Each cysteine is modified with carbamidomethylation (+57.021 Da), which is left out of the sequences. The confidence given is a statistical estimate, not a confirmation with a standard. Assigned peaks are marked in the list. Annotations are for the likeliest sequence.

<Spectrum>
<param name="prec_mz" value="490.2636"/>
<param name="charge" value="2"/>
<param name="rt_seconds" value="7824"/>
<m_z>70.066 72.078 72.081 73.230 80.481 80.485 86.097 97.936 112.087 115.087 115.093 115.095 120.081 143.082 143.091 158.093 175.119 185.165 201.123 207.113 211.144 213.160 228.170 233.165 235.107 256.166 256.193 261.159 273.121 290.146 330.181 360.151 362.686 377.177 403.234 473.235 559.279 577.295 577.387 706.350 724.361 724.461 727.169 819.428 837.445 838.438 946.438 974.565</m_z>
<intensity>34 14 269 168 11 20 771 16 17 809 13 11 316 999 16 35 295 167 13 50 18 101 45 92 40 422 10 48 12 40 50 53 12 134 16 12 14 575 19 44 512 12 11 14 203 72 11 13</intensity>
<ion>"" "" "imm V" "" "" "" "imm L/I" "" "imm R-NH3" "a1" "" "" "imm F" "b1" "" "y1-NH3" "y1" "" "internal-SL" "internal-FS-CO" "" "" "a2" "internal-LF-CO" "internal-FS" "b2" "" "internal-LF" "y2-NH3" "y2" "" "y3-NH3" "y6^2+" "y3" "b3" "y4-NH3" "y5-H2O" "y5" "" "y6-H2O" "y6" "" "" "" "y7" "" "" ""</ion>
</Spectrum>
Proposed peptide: (+43.01)-VLFSLSDR (very likely)
Modified residues: carbamylation on the N-terminus
Formula: C43H70N12O14
Calculated monoisotopic mass: 978.5134 Da
Precursor mass error: -0.8 ppm
Cleavages seen: 6 of 7
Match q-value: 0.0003
Protein's organism: Nematostella vectensis

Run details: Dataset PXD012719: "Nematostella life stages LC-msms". Sample source (organism): Nematostella vectensis. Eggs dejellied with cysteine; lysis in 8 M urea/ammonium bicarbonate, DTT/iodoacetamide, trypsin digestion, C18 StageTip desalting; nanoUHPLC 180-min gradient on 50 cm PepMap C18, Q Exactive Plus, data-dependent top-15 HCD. The protease here was trypsin. The spectra were recorded with HCD fragmentation.